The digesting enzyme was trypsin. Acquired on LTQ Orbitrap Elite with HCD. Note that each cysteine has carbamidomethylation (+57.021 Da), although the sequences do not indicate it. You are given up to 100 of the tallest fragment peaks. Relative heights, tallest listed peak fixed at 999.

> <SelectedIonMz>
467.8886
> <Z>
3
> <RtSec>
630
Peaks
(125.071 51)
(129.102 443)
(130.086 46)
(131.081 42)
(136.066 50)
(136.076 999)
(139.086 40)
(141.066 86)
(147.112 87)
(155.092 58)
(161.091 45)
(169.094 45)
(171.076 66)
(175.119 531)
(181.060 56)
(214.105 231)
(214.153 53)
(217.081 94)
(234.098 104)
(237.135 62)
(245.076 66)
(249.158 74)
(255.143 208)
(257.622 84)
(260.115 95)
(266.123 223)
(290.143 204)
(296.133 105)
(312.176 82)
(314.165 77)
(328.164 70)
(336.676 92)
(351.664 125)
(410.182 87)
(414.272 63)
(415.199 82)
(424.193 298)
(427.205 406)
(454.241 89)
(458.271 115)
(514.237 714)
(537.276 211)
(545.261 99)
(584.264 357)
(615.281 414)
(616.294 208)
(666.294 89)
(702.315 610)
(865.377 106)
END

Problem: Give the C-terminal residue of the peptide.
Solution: Residue: arginine (R).

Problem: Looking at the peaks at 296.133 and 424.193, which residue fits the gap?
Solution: A residue mass of 128.059, that of glutamine (Q), matches the observed gap of 128.060.

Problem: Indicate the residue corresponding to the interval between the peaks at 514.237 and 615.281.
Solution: The residue mass of threonine (T) is 101.048, which matches the gap of 101.044.

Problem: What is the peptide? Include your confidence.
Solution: {"GTHQLYSTSHDR": "99%"}

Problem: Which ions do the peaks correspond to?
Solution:
- a2, 131.08
- Y immonium, 136.08
- b2-H2O, 141.07
- y1, 175.12
- y3²⁺, 214.11
- y4²⁺, 257.62
- HQ internal, 266.12
- y2, 290.14
- b3, 296.13
- y6²⁺, 351.66
- y3-NH3, 410.18
- y10³⁺, 415.20
- b4, 424.19
- y3, 427.21
- y4, 514.24
- b5, 537.28
- y5, 615.28
- y6, 702.32
- y7, 865.38